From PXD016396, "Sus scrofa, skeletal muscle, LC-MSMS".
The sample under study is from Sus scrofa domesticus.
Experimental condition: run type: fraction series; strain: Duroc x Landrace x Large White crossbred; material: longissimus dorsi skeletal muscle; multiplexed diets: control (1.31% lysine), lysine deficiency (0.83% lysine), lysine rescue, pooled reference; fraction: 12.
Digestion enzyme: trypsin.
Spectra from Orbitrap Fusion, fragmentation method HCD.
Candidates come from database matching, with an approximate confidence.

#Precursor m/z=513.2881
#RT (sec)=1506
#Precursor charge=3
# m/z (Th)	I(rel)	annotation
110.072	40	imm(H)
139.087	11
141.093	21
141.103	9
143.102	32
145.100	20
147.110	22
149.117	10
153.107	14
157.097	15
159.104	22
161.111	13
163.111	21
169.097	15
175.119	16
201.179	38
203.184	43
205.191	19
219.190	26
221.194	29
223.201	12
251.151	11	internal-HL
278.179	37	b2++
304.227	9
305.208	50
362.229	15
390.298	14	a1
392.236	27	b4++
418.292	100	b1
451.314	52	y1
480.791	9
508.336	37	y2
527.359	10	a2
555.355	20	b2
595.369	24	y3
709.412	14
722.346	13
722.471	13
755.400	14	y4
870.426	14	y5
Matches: {"[iTRAQ8plex]-IHLDC[Carbamidomethyl]SGK[iTRAQ8plex]": 0.99}
Formula: C52[13C]14H112N18[15N]2O19S; Monoisotopic mass: 1536.8544 Da; Precursor error: -7.7 ppm; Matched intensity: 43%; Bond coverage: 7 of 7; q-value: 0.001; Observed mass: 1536.842 Da; Order not fixed by the main ion series: none